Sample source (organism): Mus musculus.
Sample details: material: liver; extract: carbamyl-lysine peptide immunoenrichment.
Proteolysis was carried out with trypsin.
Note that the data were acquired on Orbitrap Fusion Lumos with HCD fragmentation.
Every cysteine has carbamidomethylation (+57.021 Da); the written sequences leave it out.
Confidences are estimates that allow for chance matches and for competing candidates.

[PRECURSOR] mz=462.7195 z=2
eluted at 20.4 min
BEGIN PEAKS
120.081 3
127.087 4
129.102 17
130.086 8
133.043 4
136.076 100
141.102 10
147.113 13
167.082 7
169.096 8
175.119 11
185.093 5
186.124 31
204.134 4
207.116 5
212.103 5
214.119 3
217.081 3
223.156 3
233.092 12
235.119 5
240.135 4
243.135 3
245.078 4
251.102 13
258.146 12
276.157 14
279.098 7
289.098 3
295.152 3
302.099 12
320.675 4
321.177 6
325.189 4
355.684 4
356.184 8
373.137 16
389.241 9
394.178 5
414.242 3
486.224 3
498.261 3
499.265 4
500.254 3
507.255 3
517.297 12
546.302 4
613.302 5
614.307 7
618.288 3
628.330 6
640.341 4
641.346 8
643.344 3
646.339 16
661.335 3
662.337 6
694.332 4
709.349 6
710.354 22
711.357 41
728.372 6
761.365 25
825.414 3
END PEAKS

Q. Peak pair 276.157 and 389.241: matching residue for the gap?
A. The gap is 113.084, which matches leucine or isoleucine (L/I), residue mass 113.084.

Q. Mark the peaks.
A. 147.11 y1 +K, 276.16 y2 +E, 389.24 y3 +I, 517.30 y5 +GA, 646.34 y6 +E, 761.37 y7 +D, 279.10 b2 +YD, 129.10 y1-H2O, 130.09 y1-NH3, 258.15 y2-H2O, 628.33 y6-H2O, 251.10 a2, 302.10 int DEG, 373.14 int DEGA, 136.08 imm Y

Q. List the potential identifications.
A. {"YDEGAIEK": "99%"}